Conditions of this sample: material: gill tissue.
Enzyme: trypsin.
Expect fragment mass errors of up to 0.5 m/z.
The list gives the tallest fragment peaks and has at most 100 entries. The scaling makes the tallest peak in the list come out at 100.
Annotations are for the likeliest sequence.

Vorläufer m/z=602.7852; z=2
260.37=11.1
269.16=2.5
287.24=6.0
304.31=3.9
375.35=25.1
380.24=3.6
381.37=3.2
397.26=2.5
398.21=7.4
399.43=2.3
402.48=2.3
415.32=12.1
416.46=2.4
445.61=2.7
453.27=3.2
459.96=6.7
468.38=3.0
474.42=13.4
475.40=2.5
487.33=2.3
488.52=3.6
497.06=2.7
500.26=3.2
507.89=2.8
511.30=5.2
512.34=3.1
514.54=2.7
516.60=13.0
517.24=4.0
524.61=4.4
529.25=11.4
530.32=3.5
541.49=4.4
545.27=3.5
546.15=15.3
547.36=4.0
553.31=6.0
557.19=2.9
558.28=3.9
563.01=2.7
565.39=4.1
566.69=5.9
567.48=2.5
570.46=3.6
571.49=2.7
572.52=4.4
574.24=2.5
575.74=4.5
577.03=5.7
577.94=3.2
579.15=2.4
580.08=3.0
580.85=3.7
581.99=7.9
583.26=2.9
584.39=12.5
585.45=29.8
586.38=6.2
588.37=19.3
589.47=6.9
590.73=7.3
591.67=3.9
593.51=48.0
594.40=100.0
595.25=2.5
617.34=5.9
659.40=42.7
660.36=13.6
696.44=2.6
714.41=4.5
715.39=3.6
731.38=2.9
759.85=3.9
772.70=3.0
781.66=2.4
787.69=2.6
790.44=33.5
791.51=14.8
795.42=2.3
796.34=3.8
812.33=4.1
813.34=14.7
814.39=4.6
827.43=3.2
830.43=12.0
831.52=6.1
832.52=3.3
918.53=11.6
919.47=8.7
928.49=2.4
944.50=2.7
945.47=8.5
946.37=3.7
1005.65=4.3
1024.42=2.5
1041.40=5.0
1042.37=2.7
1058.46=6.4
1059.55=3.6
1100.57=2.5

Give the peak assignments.
260.37 y2 +LK | 375.35 y3 +D | 474.42 y4 +V | 588.37 y5 +N | 659.40 y6 +A | 790.44 y7 +M | 918.53 y8 +Q | 287.24 b3 +DGN | 415.32 b4 +Q | 546.15 b5 +M | 617.34 b6 +A | 731.38 b7 +N | 830.43 b8 +V | 945.47 b9 +D | 1058.46 b10 +L | 570.46 y5-H2O | 269.16 b3-H2O | 397.26 b4-H2O | 398.21 b4-NH3 | 529.25 b5-NH3 | 714.41 b7-NH3 | 813.34 b8-NH3 | 928.49 b9-NH3 | 593.51 prec-H2O^2 | 416.46 b4 iso1 | 475.40 y4 iso1 | 530.32 b5-NH3 iso1 | 589.47 y5 iso1 | 660.36 y6 iso1 | 791.51 y7 iso1 | 814.39 b8-NH3 iso1 | 831.52 b8 iso1 | 919.47 y8 iso1 | 946.37 b9 iso1 | 1059.55 b10 iso1

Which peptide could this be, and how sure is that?
DGNQMANVDLK (confidence 99%)

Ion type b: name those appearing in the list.
b3, b4, b5, b6, b7, b8, b9 and b10.

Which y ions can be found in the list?
y2, y3, y4, y5, y6, y7 and y8.